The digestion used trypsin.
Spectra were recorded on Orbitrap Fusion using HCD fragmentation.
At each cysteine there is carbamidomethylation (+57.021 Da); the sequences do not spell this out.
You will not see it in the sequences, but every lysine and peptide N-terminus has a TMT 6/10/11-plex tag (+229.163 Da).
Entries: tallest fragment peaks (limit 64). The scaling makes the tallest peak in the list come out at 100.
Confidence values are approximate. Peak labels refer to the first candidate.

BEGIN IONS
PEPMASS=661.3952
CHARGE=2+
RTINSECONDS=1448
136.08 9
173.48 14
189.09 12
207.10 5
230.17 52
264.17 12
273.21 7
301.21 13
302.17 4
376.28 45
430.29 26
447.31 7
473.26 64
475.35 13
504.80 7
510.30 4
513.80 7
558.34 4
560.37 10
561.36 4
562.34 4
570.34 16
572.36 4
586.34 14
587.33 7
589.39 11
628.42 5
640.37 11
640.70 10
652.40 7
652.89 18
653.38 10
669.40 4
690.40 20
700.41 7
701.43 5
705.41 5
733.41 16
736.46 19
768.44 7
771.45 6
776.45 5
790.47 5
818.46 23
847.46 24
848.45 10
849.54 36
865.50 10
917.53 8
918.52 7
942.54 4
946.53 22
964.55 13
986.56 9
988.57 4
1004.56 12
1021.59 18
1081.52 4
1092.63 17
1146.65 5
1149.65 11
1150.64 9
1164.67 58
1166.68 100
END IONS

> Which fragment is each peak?
376.28 [y1] | 475.35 [y2] | 589.39 [y3] | 736.46 [y4] | 849.54 [y5] | 1021.59 [y7] | 301.21 [b1] | 473.26 [b3] | 586.34 [b4] | 733.41 [b5] | 847.46 [b6] | 946.53 [b7] | 572.36 [y3-NH3] | 1004.56 [y7-NH3] | 273.21 [a1] | 652.40 [prec-H2O++] | 652.89 [prec-NH3++] | 230.17 [tag ion]

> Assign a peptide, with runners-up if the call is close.
AGDIFNVK
Posterior probability: 90%

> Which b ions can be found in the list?
b1, b3, b4, b5, b6 and b7.